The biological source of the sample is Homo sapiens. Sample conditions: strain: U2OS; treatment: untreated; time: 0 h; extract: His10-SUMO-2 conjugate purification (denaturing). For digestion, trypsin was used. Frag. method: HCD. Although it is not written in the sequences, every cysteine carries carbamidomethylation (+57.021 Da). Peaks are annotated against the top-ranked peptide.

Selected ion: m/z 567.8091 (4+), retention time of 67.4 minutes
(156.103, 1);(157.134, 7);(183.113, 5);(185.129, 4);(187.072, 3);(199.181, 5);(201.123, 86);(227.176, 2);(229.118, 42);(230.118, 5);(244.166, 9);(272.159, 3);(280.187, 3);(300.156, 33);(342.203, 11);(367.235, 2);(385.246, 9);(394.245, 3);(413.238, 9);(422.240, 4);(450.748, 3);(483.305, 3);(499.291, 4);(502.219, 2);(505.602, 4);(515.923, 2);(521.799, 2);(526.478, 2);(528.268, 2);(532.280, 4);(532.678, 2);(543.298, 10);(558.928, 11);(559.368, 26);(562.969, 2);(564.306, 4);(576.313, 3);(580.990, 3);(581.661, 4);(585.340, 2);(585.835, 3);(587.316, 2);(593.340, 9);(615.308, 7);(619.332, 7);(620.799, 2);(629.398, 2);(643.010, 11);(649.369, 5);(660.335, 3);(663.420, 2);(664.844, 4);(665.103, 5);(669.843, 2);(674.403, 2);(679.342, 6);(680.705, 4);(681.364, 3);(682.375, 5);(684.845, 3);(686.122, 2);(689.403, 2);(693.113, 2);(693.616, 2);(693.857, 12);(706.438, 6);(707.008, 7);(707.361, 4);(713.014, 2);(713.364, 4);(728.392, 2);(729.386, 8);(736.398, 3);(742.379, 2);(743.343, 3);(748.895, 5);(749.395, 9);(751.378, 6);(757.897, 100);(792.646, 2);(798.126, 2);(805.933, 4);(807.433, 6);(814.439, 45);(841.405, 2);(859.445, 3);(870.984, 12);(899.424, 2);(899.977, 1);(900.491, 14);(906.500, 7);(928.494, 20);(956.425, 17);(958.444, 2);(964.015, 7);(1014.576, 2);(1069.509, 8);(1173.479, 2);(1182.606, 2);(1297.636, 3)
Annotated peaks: 559.368 [y4] | 280.187 [y4^2] | 900.491 [y7 +PED] | 450.748 [y7^2] | 585.340 [y9^2 +RL] | 649.369 [y10^2 +Q] | 729.386 [y11^2 +C] | 757.897 [y12^2 +G] | 505.602 [y12^3] | 814.439 [y13^2 +I] | 543.298 [y13^3] | 870.984 [y14^2 +L] | 580.990 [y14^3] | 928.494 [y15^2 +D] | 619.332 [y15^3] | 964.015 [y16^2 +A] | 643.010 [y16^3] | 680.705 [y17^3 +L] | 229.118 [b2 +DL] | 342.203 [b3 +L] | 413.238 [b4 +A] | 528.268 [b5 +D] | 748.895 [y12-18^2] | 805.933 [y13-17^2] | 201.123 [a2] | 385.246 [a4] | 157.134 [LA-28 internal] | 185.129 [LA internal] | 187.072 [AD internal] | 199.181 [LL-28 internal] | 227.176 [LL internal] | 300.156 [LAD internal] | 502.219 [GCQR internal]
Candidates, best first:
#1 DLLADLIGCQRLPEDQRKK (99%)
PTMs: only the fixed ones
Elemental formula: C96H166N30O31S
Theoretical neutral mass: 2267.2056 Da
Backbone bonds with an ion: 11 of 18
Protein: Serine/threonine-protein kinase PRP4 homolog (PRP4K, Q13523)
Measured neutral mass: 2267.207 Da